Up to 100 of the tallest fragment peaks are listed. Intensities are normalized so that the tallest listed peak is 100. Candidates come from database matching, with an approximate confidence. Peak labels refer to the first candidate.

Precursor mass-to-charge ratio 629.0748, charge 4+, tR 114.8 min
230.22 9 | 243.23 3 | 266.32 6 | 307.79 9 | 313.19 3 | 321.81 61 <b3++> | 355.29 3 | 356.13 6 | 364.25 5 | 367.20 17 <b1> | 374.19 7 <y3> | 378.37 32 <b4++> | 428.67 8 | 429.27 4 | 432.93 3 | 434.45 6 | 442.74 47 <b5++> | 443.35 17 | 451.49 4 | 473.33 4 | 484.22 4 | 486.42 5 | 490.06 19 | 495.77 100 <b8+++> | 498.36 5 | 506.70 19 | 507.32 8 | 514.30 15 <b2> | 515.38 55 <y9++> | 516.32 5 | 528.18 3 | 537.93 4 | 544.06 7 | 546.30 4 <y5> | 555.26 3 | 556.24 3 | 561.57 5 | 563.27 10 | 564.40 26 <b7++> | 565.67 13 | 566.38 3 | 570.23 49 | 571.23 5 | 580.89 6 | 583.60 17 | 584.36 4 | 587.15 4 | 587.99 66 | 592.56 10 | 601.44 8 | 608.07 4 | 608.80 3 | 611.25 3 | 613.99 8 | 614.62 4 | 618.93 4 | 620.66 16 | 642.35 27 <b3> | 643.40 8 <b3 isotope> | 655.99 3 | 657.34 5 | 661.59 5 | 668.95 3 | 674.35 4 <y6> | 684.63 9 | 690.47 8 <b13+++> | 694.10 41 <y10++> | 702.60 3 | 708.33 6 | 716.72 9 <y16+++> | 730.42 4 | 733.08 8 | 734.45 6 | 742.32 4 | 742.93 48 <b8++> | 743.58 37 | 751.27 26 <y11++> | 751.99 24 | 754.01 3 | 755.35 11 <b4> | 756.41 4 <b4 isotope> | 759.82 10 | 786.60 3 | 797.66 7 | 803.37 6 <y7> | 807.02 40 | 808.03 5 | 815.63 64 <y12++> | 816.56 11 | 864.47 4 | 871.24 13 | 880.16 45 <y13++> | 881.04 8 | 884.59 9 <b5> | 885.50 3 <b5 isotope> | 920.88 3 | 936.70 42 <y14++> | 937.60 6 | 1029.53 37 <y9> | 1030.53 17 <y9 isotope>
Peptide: (+229.16)-HFQLEQDK(+229.16)PEEQTAHAF
Probability: 99%
Modifications: a TMT 6/10/11-plex tag on the N-terminus and a TMT 6/10/11-plex tag on K8
Calculated monoisotopic mass: 2512.2752 Da
Error: -2.0 ppm
Matched intensity: 54%
Bond coverage: 13 of 16
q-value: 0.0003
Source protein: Fatty acid synthase (Fasn, P12785)
Species: Rattus norvegicus
Observed mass: 2512.270 Da
Termini: one end was not made by the enzyme

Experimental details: Sample source (organism): Rattus norvegicus. Recorded for this sample: strain: Han Wistar (RjHan:WI); time: 12 weeks on diet; diet: CDAA and CSAA animals mixed in one TMT plex. Proteins were subjected to digestion with trypsin. Peptides were fragmented with CID and the spectra were recorded on Orbitrap Fusion Lumos. Expect fragment mass errors of up to 0.5 m/z.